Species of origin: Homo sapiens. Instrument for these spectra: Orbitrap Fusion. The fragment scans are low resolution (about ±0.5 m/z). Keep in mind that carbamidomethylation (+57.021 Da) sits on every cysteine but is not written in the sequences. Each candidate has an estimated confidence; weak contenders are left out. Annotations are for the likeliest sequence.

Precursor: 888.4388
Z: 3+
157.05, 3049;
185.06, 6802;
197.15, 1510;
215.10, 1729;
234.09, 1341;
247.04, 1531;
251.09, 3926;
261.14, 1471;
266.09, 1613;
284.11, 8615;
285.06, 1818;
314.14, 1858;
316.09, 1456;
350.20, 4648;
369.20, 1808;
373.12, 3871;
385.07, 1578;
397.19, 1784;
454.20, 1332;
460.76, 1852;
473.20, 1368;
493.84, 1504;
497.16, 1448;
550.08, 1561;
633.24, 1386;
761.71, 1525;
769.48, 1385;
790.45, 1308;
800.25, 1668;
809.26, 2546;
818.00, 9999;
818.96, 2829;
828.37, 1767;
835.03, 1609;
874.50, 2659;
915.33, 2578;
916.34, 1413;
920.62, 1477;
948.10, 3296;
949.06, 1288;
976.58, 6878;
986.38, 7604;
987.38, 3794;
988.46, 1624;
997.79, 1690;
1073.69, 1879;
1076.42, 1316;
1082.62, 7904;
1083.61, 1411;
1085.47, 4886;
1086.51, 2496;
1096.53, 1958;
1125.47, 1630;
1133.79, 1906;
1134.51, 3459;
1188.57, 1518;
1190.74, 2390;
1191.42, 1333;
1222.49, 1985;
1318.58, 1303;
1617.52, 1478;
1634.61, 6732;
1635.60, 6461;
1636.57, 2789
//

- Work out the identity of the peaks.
  157.05 a2
185.06 y1 or b2
266.09 b3-H2O
284.11 b3
314.14 y2
369.20 a4
397.19 b4
454.20 b5
493.84 y10++
497.16 y4-NH3
769.48 y15++ or b8
809.26 y16-NH3++ or y16-H2O++
818.00 y16++
828.37 y8
874.50 y17++
915.33 y9
948.10 y18++
986.38 y10
987.38 y10 13C
997.79 y19++
1085.47 y11
1086.51 y11 13C
1096.53 y21-H2O++
1125.47 y22-NH3++ or y22-H2O++
1134.51 y22++
1190.74 y23++
1222.49 y12
1318.58 y13-H2O
1634.61 y16
1635.60 y16 13C

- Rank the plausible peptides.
    SPVIGSEVFLPNSNHVASGAGEAEER[Label:13C(6)15N(4)] - 0.99

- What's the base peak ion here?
  The identity of the m/z 818.00 peak is y16++: the last 16 residues (PNSNHVASGAGEAEER), charge 2+.

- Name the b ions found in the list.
  b3, b4 and b5.

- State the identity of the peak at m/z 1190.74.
  The ion observed at m/z 1190.74 is y23++. It represents the last 23 residues (IGSEVFLPNSNHVASGAGEAEER), charge 2+.